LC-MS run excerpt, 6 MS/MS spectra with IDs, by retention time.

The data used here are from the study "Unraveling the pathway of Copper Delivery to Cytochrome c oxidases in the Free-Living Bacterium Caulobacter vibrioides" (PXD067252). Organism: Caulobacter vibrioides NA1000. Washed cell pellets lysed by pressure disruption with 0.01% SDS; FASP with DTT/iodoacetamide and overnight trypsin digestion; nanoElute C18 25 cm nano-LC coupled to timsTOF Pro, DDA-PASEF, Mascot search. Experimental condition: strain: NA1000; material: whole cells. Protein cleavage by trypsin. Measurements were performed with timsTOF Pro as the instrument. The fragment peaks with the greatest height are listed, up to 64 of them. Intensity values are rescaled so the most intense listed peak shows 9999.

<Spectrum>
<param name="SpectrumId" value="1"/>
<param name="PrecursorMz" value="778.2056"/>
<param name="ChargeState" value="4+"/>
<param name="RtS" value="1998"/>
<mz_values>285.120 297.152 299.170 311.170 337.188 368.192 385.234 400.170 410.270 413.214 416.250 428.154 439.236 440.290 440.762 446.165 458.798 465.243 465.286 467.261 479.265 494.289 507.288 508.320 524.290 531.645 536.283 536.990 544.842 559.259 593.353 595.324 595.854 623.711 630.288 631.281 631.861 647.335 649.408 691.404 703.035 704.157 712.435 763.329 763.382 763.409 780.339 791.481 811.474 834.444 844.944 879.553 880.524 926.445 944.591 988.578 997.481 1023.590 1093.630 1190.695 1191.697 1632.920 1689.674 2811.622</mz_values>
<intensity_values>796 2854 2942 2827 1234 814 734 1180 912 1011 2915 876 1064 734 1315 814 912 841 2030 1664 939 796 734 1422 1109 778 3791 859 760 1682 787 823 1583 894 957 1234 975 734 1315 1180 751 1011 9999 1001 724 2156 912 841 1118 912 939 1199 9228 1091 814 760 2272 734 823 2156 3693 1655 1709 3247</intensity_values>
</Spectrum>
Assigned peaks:
y4: 416.25
y7 +PAK: 712.44
y9 +PA: 880.52
y9++: 440.76
y12 +AAA: 1093.63
y13 +P: 1190.70
y13++: 595.85
y31: 2811.62
b3 +AVQ: 299.17
b5 +PA: 467.26
b6 +Q: 595.32
b8 +PA: 763.41
b9 +A: 834.44
b33+++: 988.58
internal AAAP: 311.17
internal PAAP: 337.19
internal AQPA: 368.19
internal PAQPA: 465.24
internal PAQPAA: 536.28
Plausible peptides:
- AVQPAQPAAPLAKPPVVAAAAPAAAPAPAKPATK (good, 90%)
Protein match: Stalk-specific protein X (stpX, A0A0H3C927)
Residues: 167-200
Neutral mass: 3108.793 Da

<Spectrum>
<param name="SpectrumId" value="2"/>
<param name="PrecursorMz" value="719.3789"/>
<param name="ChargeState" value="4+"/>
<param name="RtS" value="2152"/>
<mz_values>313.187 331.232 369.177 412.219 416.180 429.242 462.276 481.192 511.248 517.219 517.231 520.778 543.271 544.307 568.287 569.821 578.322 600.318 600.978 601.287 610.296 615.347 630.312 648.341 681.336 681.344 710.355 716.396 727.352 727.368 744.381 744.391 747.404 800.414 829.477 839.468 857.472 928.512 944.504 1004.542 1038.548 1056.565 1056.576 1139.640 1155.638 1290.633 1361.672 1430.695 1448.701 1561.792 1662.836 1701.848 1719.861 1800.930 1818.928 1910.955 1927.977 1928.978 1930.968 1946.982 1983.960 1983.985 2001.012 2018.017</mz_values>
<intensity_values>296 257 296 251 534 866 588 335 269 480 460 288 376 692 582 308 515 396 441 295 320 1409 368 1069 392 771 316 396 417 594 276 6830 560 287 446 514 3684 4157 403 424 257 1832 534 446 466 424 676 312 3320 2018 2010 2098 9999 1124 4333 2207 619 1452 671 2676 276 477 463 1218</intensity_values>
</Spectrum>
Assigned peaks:
y3 +IAK: 331.23
y4 +M: 462.28
y6 +GE: 648.34
y7 +V: 747.40
y9 +KE: 1004.54
y12 +NGD: 1290.63
y13 +A: 1361.67
y13++: 681.34
y14 +S: 1448.70
y15 +I: 1561.79
y16 +T: 1662.84
y17 +G: 1719.86
y18 +V: 1818.93
y19 +Q: 1946.98
y20 +A: 2018.02
b5: 544.31
b6 +A: 615.35
b7 +E: 744.39
b8 +I: 857.47
b8++: 429.24
b9 +A: 928.51
b10 +Q: 1056.57
b11 +V: 1155.64
b11++: 578.32
y14-H2O: 1430.70
y17-H2O: 1701.85
y18-H2O: 1800.93
y19-H2O: 1928.98
y20-NH3: 2001.01
b7-NH3: 727.37
b8-H2O: 839.47
b10-H2O: 1038.55
a7: 716.40
a8: 829.48
internal IAQ: 313.19
internal TNAE: 416.18
Plausible peptides:
- KVTTNAEIAQVGTISANGDKEVGEMIAK (firm, 99%)
Protein match: Chaperonin GroEL (groEL, B8H163)
Residues: 137-164
Neutral mass: 2873.486 Da

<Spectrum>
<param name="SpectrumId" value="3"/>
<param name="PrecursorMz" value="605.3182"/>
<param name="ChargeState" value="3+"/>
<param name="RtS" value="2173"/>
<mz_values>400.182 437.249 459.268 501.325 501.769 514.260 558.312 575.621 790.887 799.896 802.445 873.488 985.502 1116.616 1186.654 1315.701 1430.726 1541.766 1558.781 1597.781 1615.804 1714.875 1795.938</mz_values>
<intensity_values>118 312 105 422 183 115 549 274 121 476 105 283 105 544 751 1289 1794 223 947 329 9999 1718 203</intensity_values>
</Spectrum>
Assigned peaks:
y4: 501.33
y7 +VSD: 802.45
y8 +A: 873.49
y8++: 437.25
y9++ +E: 501.77
y10++ +L: 558.31
y11 +A: 1186.65
y12 +E: 1315.70
y13 +D: 1430.73
y14 +Q: 1558.78
y15 +G: 1615.80
y16 +V: 1714.88
y9-NH3: 985.50
y14-NH3: 1541.77
y15-H2O: 1597.78
y15-NH3++: 799.90
internal VGQD: 400.18
Plausible peptides:
- VVGQDEALEAVSDAVRR (firm, 99%)
Protein match: Chaperone protein ClpB (clpB, Q9A9T4)
Residues: 568-584
Neutral mass: 1812.933 Da

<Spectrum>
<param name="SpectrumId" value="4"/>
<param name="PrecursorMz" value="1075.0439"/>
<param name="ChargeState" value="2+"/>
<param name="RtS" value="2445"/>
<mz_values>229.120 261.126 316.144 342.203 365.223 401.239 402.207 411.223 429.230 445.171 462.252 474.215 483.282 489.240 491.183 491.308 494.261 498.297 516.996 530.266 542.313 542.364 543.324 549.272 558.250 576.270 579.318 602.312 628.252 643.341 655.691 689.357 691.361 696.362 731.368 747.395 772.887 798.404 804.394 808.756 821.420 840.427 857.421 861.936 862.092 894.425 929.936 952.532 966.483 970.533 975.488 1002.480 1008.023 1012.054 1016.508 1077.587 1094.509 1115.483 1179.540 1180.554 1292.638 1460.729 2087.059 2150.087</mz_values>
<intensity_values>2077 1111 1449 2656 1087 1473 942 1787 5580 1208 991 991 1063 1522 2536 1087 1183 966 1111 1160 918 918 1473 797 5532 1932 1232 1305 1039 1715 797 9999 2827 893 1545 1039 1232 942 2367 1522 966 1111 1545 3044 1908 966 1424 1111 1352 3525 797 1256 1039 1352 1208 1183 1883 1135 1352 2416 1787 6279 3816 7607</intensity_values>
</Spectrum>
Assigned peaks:
y7: 747.40
y8 +M(+15.99): 894.43
y11 +SPT: 1179.54
y12 +L: 1292.64
y14 +PA: 1460.73
y15++ +M(+15.99): 804.39
b4: 429.23
b5 +L: 542.31
b6 +M(+15.99): 689.36
b9 +PAL: 970.53
y18-NH3++: 966.48
b4-H2O: 411.22
b9-H2O: 952.53
a4: 401.24
internal IDI: 342.20
internal DILM(+15.99): 489.24
Plausible peptides:
- SIDILM(+15.99)PALSPTM(+15.99)EEGTLAK (good, 90%)
Protein match: Acetyltransferase component of pyruvate dehydrogenase complex (CCNA_01803, A0A0H3C893)
Residues: 2-21
Neutral mass: 2148.073 Da

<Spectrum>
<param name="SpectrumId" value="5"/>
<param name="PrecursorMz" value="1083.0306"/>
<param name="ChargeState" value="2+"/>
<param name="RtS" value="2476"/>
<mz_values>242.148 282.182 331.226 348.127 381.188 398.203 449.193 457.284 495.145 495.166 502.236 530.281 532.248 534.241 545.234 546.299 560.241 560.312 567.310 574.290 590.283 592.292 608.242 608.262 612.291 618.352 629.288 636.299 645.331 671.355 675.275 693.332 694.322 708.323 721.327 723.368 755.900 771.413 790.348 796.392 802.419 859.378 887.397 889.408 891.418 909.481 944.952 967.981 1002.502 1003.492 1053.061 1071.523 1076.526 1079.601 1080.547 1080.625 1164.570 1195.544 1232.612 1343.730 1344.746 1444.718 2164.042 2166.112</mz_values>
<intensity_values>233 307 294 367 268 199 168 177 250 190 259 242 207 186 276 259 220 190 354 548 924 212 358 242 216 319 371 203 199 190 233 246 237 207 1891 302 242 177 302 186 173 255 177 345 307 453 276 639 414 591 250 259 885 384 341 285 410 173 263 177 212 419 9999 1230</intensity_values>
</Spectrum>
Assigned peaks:
y6: 618.35
y10: 1076.53
y14: 1444.72
y15++ +M(+15.99): 796.39
y17++ +IL: 909.48
b3 +MTD: 348.13
b5 +IL: 574.29
b6 +M(+15.99): 721.33
b8 +PA: 889.41
b9 +L: 1002.50
b10-H2O: 1071.52
a5: 546.30
a6: 693.33
Plausible peptides:
- MTDILM(+15.99)PALSPTMEEGTLAK (good, 90%)
Protein match: Pyruvate dehydrogenase E1 component subunit beta (CCNA_01800, A0A0H3C950)
Residues: 1-20
Neutral mass: 2164.047 Da

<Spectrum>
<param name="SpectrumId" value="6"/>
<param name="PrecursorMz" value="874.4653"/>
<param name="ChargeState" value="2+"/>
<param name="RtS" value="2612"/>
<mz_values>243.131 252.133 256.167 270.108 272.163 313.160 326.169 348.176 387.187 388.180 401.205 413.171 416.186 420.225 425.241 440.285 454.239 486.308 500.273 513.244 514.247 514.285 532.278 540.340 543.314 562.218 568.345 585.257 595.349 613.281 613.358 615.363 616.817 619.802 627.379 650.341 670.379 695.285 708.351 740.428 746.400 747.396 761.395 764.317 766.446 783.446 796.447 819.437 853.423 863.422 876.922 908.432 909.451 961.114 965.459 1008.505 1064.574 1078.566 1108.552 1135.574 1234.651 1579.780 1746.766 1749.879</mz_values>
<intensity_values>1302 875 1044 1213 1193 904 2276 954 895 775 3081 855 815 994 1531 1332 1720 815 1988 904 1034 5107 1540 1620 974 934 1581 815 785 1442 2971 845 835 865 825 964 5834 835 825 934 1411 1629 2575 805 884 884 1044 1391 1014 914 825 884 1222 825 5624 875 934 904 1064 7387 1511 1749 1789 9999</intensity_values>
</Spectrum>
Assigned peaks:
y4: 532.28
y7 +FTQ: 908.43
y8 +G: 965.46
y9 +L: 1078.57
y10 +G: 1135.57
y11 +V: 1234.65
b4: 401.21
b5 +L: 514.29
b6 +V: 613.36
b7 +G: 670.38
b8 +L: 783.45
b3-H2O: 270.11
b6-H2O: 595.35
Plausible peptides:
- ASEILVGLGFTQEDLR (good, 90%)
Protein match: ABC transporter ATP-binding protein (CCNA_01769, A0A0H3C913)
Residues: 125-140
Neutral mass: 1746.916 Da